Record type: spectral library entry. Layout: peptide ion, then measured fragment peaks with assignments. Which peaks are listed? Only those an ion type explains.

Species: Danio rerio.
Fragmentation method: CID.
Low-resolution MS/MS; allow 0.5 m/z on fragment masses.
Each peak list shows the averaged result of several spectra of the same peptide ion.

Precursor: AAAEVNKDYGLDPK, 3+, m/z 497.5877
244.00	57	y2
343.20	9	b4
400.20	18	b8++
442.20	10	b5
468.20	13	y8++ or y13-H2O+++
472.40	9	y4
481.80	25	b9++
491.60	31	p-H2O+++
510.20	10	b10++
525.40	13	y9++
529.40	43	y5
530.40	11	y5 isotope
566.80	20	b11++
574.80	24	y10++
624.40	83	b12++
639.40	18	y11++
674.80	100	y12++
692.40	14	y6
799.40	17	b8
800.40	9	b8 isotope
962.40	10	b9
Estimated confidence: almost certain

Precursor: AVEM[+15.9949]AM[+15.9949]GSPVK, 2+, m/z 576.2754
228.20	14	y2-H2O
343.20	100	y3
430.40	19	y4
487.20	57	y5
491.20	64	y9++
567.40	69	p-H2O++
634.40	28	y6
635.40	13	y6 isotope
705.40	35	y7
809.20	26	b8
852.40	20	y8
981.40	34	y9
1005.60	30	b10
1006.40	13	b10 isotope
Estimated confidence: almost certain